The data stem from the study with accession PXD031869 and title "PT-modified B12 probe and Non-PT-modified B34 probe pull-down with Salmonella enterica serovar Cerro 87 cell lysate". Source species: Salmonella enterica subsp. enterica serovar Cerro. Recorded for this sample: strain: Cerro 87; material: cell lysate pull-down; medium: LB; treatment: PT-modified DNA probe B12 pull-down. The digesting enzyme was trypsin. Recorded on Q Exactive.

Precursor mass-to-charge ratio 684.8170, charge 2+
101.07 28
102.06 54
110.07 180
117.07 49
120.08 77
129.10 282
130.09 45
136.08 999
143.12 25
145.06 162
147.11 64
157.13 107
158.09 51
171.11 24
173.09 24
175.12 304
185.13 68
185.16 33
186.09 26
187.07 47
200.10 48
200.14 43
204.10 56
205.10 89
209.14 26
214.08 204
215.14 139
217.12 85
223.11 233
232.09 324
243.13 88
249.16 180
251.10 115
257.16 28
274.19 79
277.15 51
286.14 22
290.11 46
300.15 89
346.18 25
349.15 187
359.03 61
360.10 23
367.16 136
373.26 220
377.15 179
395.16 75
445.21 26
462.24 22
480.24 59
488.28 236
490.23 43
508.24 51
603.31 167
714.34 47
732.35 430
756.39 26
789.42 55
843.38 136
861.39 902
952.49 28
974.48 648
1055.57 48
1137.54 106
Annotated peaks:
* 175.12 = y_1 +R
* 274.19 = y_2 +V
* 373.26 = y_3 +V
* 488.28 = y_4 +D
* 603.31 = y_5 +D
* 732.35 = y_6 +E
* 861.39 = y_7 +E
* 974.48 = y_8 +L
* 1137.54 = y_9 +Y
* 145.06 = b_2 +SG
* 232.09 = b_3 +S
* 395.16 = b_4 +Y
* 508.24 = b_5 +L
* 158.09 = y_1-NH3
* 257.16 = y_2-NH3
* 714.34 = y_6-H2O
* 843.38 = y_7-H2O
* 214.08 = b_3-H2O
* 377.15 = b_4-H2O
* 490.23 = b_5-H2O
* 117.07 = a_2
* 204.10 = a_3
* 367.16 = a_4
* 480.24 = a_5
* 215.14 = internal LE-CO
* 223.11 = internal SY-CO
* 243.13 = internal LE
* 249.16 = internal YL-CO
* 251.10 = internal SY
* 277.15 = internal YL
* 360.10 = internal EDD
* 102.06 = immonium E
* 136.08 = immonium Y
Assignment: SGSYLEEDDVVR (99%)
Theoretical neutral mass: 1367.6205 Da | Share of listed intensity explained: 77% | Bonds covered: 10 of 11 | Observed mass: 1367.619 Da